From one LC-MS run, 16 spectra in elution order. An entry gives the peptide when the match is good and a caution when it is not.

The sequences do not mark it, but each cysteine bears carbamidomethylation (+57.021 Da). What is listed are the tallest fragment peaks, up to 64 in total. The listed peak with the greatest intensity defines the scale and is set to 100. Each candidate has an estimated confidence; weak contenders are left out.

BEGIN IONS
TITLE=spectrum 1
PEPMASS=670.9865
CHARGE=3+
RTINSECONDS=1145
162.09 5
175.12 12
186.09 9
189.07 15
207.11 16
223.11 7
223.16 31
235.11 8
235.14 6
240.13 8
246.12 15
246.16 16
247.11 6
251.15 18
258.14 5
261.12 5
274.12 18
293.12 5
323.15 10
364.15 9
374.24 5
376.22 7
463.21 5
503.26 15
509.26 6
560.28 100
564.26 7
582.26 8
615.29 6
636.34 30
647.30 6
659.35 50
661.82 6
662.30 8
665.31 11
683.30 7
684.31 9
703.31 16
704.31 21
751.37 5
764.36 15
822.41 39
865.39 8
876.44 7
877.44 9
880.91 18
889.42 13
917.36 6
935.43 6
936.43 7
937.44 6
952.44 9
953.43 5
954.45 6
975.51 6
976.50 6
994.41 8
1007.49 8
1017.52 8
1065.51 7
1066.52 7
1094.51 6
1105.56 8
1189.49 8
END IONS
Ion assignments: 374.24 (y3), 889.42 (y7), 1017.52 (y8), 509.26 (y8++), 880.91 (y14++), 937.44 (y15++), 251.15 (b2), 615.29 (b5), 865.39 (b7), 994.41 (b8), 684.31 (b6-H2O), 223.16 (a2), 665.31 (precursor-NH3+++)
Candidates: {"HISYNSYEKEEEQNLK": "90%"}
Monoisotopic mass: 2009.9330 Da; Backbone bonds with an ion: 7 of 15; Residues the ladder does not order: S3-N5, S6-Y7, E10-Q13, N14-K16

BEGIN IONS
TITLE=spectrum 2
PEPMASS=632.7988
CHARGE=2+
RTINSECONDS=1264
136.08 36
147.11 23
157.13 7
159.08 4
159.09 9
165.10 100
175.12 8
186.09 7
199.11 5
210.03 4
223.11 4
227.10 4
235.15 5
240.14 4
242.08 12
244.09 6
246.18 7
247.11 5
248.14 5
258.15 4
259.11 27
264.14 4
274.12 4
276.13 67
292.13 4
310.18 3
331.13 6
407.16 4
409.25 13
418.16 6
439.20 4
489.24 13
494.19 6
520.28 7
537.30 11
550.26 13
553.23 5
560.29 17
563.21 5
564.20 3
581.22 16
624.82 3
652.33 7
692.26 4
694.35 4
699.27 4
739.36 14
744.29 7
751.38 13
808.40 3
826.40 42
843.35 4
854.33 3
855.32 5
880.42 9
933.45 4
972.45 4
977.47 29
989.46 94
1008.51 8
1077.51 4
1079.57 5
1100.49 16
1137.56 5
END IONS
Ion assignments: 147.11 (y1), 246.18 (y2), 409.25 (y3), 537.30 (y4), 652.33 (y5), 739.36 (y6), 826.40 (y7), 989.46 (y8), 276.13 (b2), 439.20 (b3), 520.28 (y4-NH3), 550.26 (y9-H2O++), 259.11 (b2-NH3), 248.14 (a2), 244.09 (internal DQ), 264.14 (internal QY-CO), 292.13 (internal QY), 331.13 (internal SDQ), 407.16 (internal DQY), 418.16 (internal SSDQ), 494.19 (internal SDQY), 136.08 (imm Y)
Candidates: {"FQYSSDQYVK": "99%"}
Monoisotopic mass: 1263.5772 Da; Backbone bonds with an ion: 8 of 9; Residues the ladder does not order: F1-Q2
Probably co-isolated: SAMPEGYVQER/2 at m/z 633.79, with 159.08 (b2), 175.12 (y1), 694.35 (y5), 751.38 (y6), 880.42 (y7), 977.47 (y8)

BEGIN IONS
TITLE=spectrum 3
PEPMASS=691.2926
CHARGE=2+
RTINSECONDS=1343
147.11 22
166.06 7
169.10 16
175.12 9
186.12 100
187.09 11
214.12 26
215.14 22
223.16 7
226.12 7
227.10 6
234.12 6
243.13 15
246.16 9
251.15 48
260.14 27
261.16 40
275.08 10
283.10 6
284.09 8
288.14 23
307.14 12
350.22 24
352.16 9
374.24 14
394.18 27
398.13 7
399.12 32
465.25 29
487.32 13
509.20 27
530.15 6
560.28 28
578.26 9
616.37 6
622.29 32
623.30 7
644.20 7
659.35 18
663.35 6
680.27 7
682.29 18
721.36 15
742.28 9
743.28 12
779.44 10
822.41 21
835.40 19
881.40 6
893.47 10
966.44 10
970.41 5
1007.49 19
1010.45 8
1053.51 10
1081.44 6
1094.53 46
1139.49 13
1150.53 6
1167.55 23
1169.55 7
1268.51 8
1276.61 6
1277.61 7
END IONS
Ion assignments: 147.11 (y1), 307.14 (y2), 394.18 (y3), 509.20 (y4), 622.29 (y5), 721.36 (y6), 835.40 (y7), 966.44 (y8), 283.10 (b3-H2O), 284.09 (b3-NH3), 398.13 (b4-H2O), 399.12 (b4-NH3), 530.15 (b5-NH3), 644.20 (b6-NH3), 742.28 (b7-H2O), 743.28 (b7-NH3), 682.29 (precursor-H2O++)
Candidates: {"QGDDMNVLDSCK": "99%"}
Monoisotopic mass: 1380.5650 Da; Backbone bonds with an ion: 8 of 11; Residues the ladder does not order: Q1-D4
Probably co-isolated: NVNCNYELINK/2 at m/z 690.84, with 214.12 (b2), 261.16 (y2), 374.24 (y3), 487.32 (y4), 779.44 (y6), 893.47 (y7), 1053.51 (y8), 1167.55 (y9)

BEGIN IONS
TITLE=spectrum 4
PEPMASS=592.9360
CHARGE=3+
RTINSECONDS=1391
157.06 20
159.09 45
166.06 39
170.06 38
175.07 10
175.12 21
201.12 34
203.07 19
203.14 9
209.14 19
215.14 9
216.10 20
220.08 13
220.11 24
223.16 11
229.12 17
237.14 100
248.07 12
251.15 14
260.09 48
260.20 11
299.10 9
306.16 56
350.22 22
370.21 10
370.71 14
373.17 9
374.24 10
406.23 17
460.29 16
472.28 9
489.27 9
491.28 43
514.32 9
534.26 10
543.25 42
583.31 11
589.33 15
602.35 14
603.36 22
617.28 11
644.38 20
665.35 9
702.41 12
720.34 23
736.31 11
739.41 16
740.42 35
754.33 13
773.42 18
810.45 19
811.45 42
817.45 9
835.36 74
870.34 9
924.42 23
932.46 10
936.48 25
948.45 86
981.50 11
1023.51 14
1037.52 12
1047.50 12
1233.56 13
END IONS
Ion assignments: 460.29 (y4), 589.33 (y5), 702.41 (y6), 817.45 (y7), 932.46 (y8), 1047.50 (y9), 1233.56 (y11), 617.28 (y11++), 159.09 (imm W)
Candidates: {"WEDIDADDDLEANKK": "90%"}
Monoisotopic mass: 1775.7850 Da; Backbone bonds with an ion: 7 of 14; Residues the ladder does not order: W1-I4, D5-A6, A12-K15

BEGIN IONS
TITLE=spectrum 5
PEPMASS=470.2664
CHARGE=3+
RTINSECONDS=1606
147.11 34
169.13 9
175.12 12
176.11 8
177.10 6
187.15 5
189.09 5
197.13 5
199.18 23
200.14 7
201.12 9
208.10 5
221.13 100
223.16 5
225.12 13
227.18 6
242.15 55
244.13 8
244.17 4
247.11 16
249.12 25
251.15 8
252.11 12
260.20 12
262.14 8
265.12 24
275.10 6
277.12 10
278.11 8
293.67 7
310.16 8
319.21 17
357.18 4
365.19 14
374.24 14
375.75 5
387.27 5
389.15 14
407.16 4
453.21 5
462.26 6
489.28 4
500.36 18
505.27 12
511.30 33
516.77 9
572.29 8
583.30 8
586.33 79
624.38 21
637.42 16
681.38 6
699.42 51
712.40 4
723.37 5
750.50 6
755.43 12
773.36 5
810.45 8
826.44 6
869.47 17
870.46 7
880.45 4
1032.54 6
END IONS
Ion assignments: 147.11 (y1), 262.14 (y2), 462.26 (y4), 712.40 (y6), 826.44 (y7), 227.18 (b2), 244.13 (y2-H2O), 583.30 (y10-NH3++), 199.18 (a2)
Candidates: {"ILQDINHLSIDK": "90%"}
Monoisotopic mass: 1407.7722 Da; Backbone bonds with an ion: 6 of 11; Residues the ladder does not order: Q3-I5, H7-L8, S9-I10
Probably co-isolated: TFEYNMIHNIK/3 at m/z 470.57, with 249.12 (b2), 260.20 (y2), 374.24 (y3), 511.30 (y4), 624.38 (y5), 755.43 (y6), 869.47 (y7), 1032.54 (y8)

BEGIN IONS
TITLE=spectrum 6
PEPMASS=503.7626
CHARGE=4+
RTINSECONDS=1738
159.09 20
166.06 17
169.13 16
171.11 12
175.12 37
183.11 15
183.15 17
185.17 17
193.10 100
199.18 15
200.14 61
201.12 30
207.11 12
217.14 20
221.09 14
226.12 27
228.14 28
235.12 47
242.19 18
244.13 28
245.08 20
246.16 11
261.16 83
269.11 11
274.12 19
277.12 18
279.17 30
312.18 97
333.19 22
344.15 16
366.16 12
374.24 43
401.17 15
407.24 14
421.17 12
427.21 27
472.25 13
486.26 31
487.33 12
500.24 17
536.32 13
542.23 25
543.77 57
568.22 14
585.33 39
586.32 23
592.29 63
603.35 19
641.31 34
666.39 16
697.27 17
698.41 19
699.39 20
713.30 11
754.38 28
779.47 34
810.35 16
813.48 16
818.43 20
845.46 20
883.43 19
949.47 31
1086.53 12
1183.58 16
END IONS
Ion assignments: 261.16 (y2), 374.24 (y3), 487.33 (y4), 818.43 (y7), 949.47 (y8), 1086.53 (y9), 543.77 (y9++), 1183.58 (y10), 592.29 (y10++), 242.19 (b2), 486.26 (b4), 585.33 (b5), 698.41 (b6), 244.13 (y2-NH3), 235.12 (b4-NH3++), 344.15 (internal DEV), 366.16 (internal MPH), 472.25 (internal KDEV), 568.22 (internal PHMSD), 697.27 (internal PHMSDE)
Candidates: {"IKDEVIMPHMSDELINK": "99%"}
Monoisotopic mass: 2011.0118 Da; Backbone bonds with an ion: 11 of 16; Residues the ladder does not order: I1-K2, D3-E4, S11-E13, N16-K17

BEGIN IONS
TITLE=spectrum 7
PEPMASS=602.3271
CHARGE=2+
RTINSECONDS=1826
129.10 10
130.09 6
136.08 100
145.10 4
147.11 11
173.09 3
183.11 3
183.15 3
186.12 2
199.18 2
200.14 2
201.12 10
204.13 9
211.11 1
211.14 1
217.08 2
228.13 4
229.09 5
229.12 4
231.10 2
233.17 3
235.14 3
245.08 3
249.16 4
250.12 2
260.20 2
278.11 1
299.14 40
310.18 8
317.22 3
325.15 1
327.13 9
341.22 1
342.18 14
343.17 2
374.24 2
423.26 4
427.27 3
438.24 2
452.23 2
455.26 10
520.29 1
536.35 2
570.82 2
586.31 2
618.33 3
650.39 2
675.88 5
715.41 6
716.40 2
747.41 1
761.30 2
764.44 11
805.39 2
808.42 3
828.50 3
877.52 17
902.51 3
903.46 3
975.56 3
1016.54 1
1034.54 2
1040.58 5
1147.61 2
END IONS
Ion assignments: 147.11 (y1), 310.18 (y2), 423.26 (y3), 536.35 (y4), 650.39 (y5), 764.44 (y6), 877.52 (y7), 1040.58 (y8), 327.13 (b2), 129.10 (y1-H2O), 130.09 (y1-NH3), 747.41 (y6-NH3), 299.14 (a2), 200.14 (internal IN-CO), 228.13 (internal IN), 229.09 (internal NN), 341.22 (internal NLI), 342.18 (internal INN), 455.26 (internal INNL), 136.08 (imm Y)
Candidates: {"YYINNLIYK": "99%"}
Monoisotopic mass: 1202.6336 Da; Backbone bonds with an ion: 8 of 8; Residues the ladder does not order: none

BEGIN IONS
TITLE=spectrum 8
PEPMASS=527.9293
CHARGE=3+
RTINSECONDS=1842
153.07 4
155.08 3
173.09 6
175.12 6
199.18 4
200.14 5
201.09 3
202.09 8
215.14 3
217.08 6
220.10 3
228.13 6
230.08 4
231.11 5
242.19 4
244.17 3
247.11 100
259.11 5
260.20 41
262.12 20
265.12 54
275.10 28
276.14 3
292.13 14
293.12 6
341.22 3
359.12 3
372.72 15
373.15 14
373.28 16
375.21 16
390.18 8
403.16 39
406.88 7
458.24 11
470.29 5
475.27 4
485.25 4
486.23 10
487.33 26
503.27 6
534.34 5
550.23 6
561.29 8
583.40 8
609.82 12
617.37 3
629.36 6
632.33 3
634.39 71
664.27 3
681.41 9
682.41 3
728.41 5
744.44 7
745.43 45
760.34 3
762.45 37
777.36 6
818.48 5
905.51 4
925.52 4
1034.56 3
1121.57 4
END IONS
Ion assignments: 175.12 (y1), 534.34 (y4), 681.41 (y5), 818.48 (y6), 905.51 (y7), 1034.56 (y8), 1121.57 (y9), 561.29 (y9++), 609.82 (y10++), 406.88 (y10+++), 201.09 (b2), 173.09 (a2)
Candidates: {"EAYPSESHFFVLR": "90%"}
Monoisotopic mass: 1580.7623 Da; Backbone bonds with an ion: 9 of 12; Residues the ladder does not order: E1-A2, F10-L12
Probably co-isolated: EYQFNILK/2 at m/z 527.78, with 260.20 (y2), 373.28 (y3), 487.33 (y4), 634.39 (y5), 762.45 (y6)

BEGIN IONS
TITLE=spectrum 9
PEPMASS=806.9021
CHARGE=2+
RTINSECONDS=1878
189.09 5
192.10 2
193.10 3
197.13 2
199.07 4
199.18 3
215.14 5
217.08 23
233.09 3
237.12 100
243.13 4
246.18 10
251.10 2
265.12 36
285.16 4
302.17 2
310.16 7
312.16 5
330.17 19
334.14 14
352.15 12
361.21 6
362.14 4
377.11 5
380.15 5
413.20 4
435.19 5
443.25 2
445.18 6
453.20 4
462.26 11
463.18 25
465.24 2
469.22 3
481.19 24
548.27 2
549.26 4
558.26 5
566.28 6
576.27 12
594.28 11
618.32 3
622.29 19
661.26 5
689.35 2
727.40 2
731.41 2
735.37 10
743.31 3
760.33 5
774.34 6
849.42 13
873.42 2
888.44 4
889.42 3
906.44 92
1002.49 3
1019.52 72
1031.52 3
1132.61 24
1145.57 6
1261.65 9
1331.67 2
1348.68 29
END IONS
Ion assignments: 246.18 (y2), 361.21 (y3), 462.26 (y4), 622.29 (y5), 735.37 (y6), 849.42 (y7), 906.44 (y8), 1019.52 (y9), 1132.61 (y10), 1261.65 (y11), 1348.68 (y12), 265.12 (b2), 352.15 (b3), 481.19 (b4), 594.28 (b5), 889.42 (y8-NH3), 1002.49 (y9-NH3), 334.14 (b3-H2O), 463.18 (b4-H2O), 576.27 (b5-H2O), 689.35 (b6-H2O), 237.12 (a2), 453.20 (a4), 566.28 (a5), 189.09 (internal SE-CO), 199.07 (internal SE-H2O), 215.14 (internal EI-CO), 217.08 (internal SE), 233.09 (internal YS-H2O), 243.13 (internal EI), 251.10 (internal YS), 285.16 (internal IGN), 312.16 (internal SEI-H2O), 330.17 (internal SEI), 362.14 (internal YSE-H2O), 377.11 (internal CTD), 380.15 (internal YSE), 443.25 (internal SEII)
Candidates: {"TYSEIIGNLCTDVK": "99%"}
Monoisotopic mass: 1611.7814 Da; Backbone bonds with an ion: 11 of 13; Residues the ladder does not order: T1-Y2, V13-K14

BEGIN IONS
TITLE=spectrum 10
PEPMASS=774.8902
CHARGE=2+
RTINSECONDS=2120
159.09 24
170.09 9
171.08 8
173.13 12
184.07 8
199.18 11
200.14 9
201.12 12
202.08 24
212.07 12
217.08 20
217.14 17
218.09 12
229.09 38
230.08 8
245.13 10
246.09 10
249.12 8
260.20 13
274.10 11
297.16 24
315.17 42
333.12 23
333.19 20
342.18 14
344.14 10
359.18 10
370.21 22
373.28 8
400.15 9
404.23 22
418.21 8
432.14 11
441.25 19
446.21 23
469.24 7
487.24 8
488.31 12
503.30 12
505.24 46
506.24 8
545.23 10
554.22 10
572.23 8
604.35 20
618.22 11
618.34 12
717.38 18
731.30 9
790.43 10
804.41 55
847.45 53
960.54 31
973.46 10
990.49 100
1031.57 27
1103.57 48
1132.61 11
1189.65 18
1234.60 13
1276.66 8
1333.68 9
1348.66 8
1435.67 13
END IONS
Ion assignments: 260.20 (y2), 373.28 (y3), 488.31 (y4), 717.38 (y6), 804.41 (y7), 990.49 (y8), 1103.57 (y9), 1234.60 (y10), 1348.66 (y11), 201.12 (b2), 315.17 (b3), 446.21 (b4), 973.46 (y8-NH3), 297.16 (b3-H2O), 173.13 (a2), 418.21 (a4), 333.12 (internal SNM), 344.14 (internal DDI), 359.18 (internal NML), 432.14 (internal SNDD), 159.09 (imm W)
Candidates: {"ISNMLWSNDDILK": "99%"}
Monoisotopic mass: 1547.7654 Da; Backbone bonds with an ion: 9 of 12; Residues the ladder does not order: I1-S2, N8-D9, L12-K13

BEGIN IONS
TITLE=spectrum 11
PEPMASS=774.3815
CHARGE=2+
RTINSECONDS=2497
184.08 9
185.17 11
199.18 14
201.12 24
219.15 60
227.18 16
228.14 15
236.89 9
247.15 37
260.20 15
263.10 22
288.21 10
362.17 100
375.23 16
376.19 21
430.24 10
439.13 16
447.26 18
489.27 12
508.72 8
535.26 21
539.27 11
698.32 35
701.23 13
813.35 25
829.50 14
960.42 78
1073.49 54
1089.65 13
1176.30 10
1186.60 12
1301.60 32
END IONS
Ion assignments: 260.20 (y2), 375.23 (y3), 535.26 (y4), 698.32 (y5), 813.35 (y6), 960.42 (y7), 1073.49 (y8), 1186.60 (y9), 1301.60 (y10), 247.15 (b2), 362.17 (b3), 219.15 (a2), 199.18 (internal IL-CO), 227.18 (internal IL), 263.10 (internal FD), 376.19 (internal FDI), 439.13 (internal DYC), 489.27 (internal FDIL)
Candidates: {"VFDILFDYCDIK": "99%"}
Monoisotopic mass: 1546.7378 Da; Backbone bonds with an ion: 9 of 11; Residues the ladder does not order: V1-F2, I11-K12

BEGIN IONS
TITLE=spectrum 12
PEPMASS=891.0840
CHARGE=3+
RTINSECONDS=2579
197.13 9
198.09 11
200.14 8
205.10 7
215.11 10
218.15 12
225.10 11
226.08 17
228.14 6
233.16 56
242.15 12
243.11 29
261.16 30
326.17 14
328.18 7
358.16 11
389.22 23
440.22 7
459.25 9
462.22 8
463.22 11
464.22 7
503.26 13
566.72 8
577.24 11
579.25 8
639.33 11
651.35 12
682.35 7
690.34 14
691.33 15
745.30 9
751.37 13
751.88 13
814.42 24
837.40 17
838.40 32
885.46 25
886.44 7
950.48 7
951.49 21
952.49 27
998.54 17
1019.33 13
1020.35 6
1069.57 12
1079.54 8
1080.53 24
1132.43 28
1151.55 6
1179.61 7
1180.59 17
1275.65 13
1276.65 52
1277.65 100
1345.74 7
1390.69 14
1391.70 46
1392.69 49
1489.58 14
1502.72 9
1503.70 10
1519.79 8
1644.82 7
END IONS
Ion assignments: 651.35 (y6), 326.17 (y6++), 814.42 (y7), 885.46 (y8), 998.54 (y9), 1069.57 (y10), 1019.33 (b8), 1132.43 (b9), 566.72 (b9++), 1489.58 (b12), 745.30 (b12++)
Candidates: {"SDIMHCCDIIEDIAIAYGYGNIK": "90%"}
Monoisotopic mass: 2670.2128 Da; Backbone bonds with an ion: 8 of 22; Residues the ladder does not order: S1-D8, I10-D12, G18-K23

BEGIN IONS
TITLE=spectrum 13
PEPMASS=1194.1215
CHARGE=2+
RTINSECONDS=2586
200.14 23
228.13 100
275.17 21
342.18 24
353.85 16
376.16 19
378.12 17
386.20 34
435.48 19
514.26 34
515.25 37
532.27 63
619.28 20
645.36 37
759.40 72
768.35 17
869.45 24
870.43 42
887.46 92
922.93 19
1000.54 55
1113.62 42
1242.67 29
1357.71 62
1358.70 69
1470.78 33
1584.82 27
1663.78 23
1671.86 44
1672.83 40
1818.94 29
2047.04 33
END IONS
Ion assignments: 275.17 (y2), 532.27 (y4), 645.36 (y5), 759.40 (y6), 887.46 (y7), 1000.54 (y8), 1113.62 (y9), 1242.67 (y10), 1357.71 (y11), 1470.78 (y12), 1584.82 (y13), 1671.86 (y14), 1818.94 (y15), 2047.04 (y18), 228.13 (b2), 386.20 (y3-H2O), 514.26 (y4-H2O), 515.25 (y4-NH3), 869.45 (y7-H2O), 870.43 (y7-NH3), 200.14 (a2), 342.18 (internal NIGG), 376.16 (internal GGNF), 1358.70 (y11 M+1)
Candidates: {"INIGGNFSNIDELIQNIQEQK": "99%"}
Monoisotopic mass: 2386.2129 Da; Backbone bonds with an ion: 15 of 20; Residues the ladder does not order: I1-N2, G4-N6, Q18-E19, Q20-K21

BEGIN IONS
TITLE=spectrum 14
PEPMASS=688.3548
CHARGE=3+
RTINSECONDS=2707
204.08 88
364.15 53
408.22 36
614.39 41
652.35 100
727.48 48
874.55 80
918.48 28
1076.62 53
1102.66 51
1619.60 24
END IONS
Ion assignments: 408.22 (y3), 652.35 (y5), 1076.62 (y9), 364.15 (b7++), 204.08 (a2)
Candidates: {"CASGDVHFLPLTLPFFNK": "60%"}

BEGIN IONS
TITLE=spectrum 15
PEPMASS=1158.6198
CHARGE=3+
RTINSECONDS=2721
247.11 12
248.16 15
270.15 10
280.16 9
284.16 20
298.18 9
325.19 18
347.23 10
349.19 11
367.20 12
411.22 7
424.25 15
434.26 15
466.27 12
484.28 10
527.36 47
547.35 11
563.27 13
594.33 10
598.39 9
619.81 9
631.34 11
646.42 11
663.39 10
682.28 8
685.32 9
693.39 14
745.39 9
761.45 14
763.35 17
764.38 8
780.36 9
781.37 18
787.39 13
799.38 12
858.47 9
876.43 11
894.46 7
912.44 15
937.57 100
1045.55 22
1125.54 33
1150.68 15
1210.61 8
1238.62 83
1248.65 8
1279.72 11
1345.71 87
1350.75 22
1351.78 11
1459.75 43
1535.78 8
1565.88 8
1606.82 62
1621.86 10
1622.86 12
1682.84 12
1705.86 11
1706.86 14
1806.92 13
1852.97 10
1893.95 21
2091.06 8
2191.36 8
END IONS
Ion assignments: 527.36 (y5), 598.39 (y6), 937.57 (y9), 1150.68 (y11), 1279.72 (y12), 1350.75 (y13), 1621.86 (y16), 663.39 (b6), 1125.54 (b10), 563.27 (b10++), 1238.62 (b11), 619.81 (b11++), 1535.78 (b14), 1682.84 (b15), 1852.97 (b17), 1210.61 (b23-H2O++), 280.16 (internal IPS-H2O), 298.18 (internal IPS), 325.19 (internal NIP), 1622.86 (y16 M+1)
Candidates: {"IIADHLSCTNIPSIFAVGDVAENVPELAPVAIK": "90%"}
Monoisotopic mass: 3472.8276 Da; Backbone bonds with an ion: 12 of 32; Residues the ladder does not order: I1-L6, S7-N10, P12-I14, A16-V17, G18-V20, N23-V24, P25-L27, P29-K33

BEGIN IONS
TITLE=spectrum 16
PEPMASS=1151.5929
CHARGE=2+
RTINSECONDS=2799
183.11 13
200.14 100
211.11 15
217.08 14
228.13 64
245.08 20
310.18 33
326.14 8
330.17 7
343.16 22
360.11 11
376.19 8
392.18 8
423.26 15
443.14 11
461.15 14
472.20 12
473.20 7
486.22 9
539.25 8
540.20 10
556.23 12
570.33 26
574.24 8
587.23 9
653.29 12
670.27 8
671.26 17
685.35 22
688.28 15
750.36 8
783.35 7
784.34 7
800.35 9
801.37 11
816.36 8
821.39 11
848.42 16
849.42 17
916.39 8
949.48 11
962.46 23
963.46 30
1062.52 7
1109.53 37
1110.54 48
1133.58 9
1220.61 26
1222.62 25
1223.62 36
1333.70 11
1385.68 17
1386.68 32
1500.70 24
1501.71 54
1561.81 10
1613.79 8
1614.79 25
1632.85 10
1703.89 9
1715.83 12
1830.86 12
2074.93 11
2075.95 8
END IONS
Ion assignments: 750.36 (y7), 821.39 (y8), 949.48 (y9), 1133.58 (y11), 1220.61 (y12), 1333.70 (y13), 1561.81 (y15), 1632.85 (y16), 1703.89 (y17), 486.22 (b4), 200.14 (y2-H2O), 1222.62 (b12-H2O), 1223.62 (b12-NH3)
Candidates: {"IEENLAADLISALQASTNETAK": "90%"}
Monoisotopic mass: 2301.1700 Da; Backbone bonds with an ion: 10 of 21; Residues the ladder does not order: I1-N4, D8-L9, A12-L13, S16-K22
Probably co-isolated: NLDEDTLDYLFNYDFLYK/2 at m/z 1151.04, with 228.13 (b2), 310.18 (y2), 343.16 (b3), 423.26 (y3), 472.20 (b4), 570.33 (y4), 587.23 (b5), 685.35 (y5), 688.28 (b6), 801.37 (b7), 848.42 (y6), 916.39 (b8), 962.46 (y7), 1109.53 (y8), 1385.68 (y10), 1500.70 (y11), 1613.79 (y12)

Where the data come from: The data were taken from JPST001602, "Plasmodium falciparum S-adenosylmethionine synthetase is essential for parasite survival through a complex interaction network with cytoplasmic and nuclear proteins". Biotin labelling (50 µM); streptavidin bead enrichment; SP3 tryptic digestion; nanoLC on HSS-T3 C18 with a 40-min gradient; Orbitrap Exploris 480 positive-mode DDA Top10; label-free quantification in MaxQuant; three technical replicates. Sample details: organism: Plasmodium falciparum; strain: NF54; extract: streptavidin pull-down of biotinylated proteins; method: nanoLC-MS/MS Orbitrap Exploris 480 DDA positive mode. Proteins were proteolysed with trypsin. Note that fragmentation was by HCD.